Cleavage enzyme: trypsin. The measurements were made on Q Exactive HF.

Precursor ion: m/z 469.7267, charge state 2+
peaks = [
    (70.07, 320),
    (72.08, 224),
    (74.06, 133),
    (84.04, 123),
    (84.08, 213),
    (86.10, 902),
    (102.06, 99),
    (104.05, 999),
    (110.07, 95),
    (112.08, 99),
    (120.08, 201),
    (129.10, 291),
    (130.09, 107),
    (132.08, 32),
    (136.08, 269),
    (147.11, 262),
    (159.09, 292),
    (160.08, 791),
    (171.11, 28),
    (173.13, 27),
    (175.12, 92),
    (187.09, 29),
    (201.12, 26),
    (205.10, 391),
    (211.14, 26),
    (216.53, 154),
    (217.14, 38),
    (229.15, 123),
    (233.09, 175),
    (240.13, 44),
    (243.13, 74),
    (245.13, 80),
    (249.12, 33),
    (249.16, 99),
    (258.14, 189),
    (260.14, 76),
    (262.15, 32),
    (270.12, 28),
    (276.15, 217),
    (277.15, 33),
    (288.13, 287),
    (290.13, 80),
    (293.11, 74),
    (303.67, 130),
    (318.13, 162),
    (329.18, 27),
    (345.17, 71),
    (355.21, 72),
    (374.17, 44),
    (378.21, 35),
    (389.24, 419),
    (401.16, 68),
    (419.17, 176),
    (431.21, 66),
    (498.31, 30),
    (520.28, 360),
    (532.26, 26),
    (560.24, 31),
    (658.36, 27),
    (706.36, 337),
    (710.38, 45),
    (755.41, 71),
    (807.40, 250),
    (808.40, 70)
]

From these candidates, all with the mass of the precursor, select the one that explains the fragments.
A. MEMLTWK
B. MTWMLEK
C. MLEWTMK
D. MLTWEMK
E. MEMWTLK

Candidate B, MTWMLEK. Number of matched b and y ions: 2 for A, 8 for B, 5 for C, 4 for D and 2 for E.

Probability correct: 0.99
Fragment matches:
* 74.06 = immonium T
* 84.04 = immonium E-H2O
* 84.08 = immonium K-NH3
* 86.10 = immonium L/I
* 102.06 = immonium E
* 104.05 = immonium M
* 129.10 = y1-H2O
* 130.09 = y1-NH3
* 147.11 = y1
* 159.09 = immonium W
* 205.10 = a2
* 217.14 = internal ML-CO
* 233.09 = b2
* 243.13 = internal LE
* 245.13 = internal ML
* 258.14 = y2-H2O
* 260.14 = internal TW-CO
* 270.12 = internal TW-H2O
* 276.15 = y2
* 288.13 = internal TW
* 290.13 = internal WM-CO
* 318.13 = internal WM
* 345.17 = y5-NH3 2+
* 374.17 = internal MLE
* 389.24 = y3
* 401.16 = b3-H2O
* 419.17 = b3
* 431.21 = internal WML
* 520.28 = y4
* 532.26 = internal TWML
* 706.36 = y5
* 807.40 = y6